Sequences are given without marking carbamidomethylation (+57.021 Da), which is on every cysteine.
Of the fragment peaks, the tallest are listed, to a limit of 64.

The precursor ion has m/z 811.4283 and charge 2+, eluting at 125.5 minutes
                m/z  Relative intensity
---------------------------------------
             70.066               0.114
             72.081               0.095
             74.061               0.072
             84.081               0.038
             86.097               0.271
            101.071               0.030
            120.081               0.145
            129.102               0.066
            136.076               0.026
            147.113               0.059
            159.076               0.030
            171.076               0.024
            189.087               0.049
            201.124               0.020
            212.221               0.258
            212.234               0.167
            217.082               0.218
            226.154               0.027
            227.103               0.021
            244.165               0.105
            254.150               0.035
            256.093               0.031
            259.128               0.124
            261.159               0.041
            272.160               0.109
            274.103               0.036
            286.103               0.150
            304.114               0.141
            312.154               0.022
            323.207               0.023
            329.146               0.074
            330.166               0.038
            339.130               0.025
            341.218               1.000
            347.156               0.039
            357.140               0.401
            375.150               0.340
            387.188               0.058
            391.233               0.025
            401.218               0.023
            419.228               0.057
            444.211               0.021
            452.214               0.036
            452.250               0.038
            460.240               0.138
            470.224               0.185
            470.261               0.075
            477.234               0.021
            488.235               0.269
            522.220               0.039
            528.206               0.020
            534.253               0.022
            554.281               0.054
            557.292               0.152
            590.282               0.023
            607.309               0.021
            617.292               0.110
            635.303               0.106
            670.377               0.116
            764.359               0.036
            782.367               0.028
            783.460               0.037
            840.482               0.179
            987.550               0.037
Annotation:
  147.113 y1
  244.165 y2
  341.218 y3
  470.261 y4
  557.292 y5
  670.377 y6
  783.460 y7
  840.482 y8
  987.550 y9
  217.082 b2
  304.114 b3
  375.150 b4
  488.235 b5
  635.303 b6
  782.367 b7
  129.102 y1-H2O
  226.154 y2-H2O
  323.207 y3-H2O
  452.250 y4-H2O
  286.103 b3-H2O
  357.140 b4-H2O
  470.224 b5-H2O
  617.292 b6-H2O
  764.359 b7-H2O
  74.061 a1
  189.087 a2
  347.156 a4
  460.240 a5
  607.309 a6
  159.076 internal-SA
  201.124 internal-LS
  227.103 internal-EP
  254.150 internal-SAL-H2O
  256.093 internal-DSA-H2O
  261.159 internal-LF
  272.160 internal-SAL
  274.103 internal-DSA
  312.154 internal-LSE-H2O
  330.166 internal-LSE
  387.188 internal-DSAL
  419.228 internal-SALF
  70.066 imm. P
  84.081 imm. K-NH3
  86.097 imm. L/I
  120.081 imm. F
Sequence: TDSALFFGILSEPPK 0.99
Formula: C76H116N16O23
Monoisotopic mass: 1620.8399 Da
Error: +1.3 ppm
Intensity explained: 83%
Backbone bonds with an ion: 13 of 14
Source protein: Fatty acid synthase subunit beta, fungi type (CNAG_02099, J9VVH4)
Organism: Cryptococcus neoformans
Neutral mass: 1620.842 Da
Stretches of unproven order: T1-D2

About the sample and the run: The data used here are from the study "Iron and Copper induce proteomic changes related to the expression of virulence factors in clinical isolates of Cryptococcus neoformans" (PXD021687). Species of origin: Cryptococcus neoformans VNI. Sample conditions: strain: clinical isolate 2807 (VNI); material: cytoplasmic protein extract of yeast cells; medium: minimal medium. The proteins underwent trypsin digestion. The spectra were recorded on Q Exactive HF.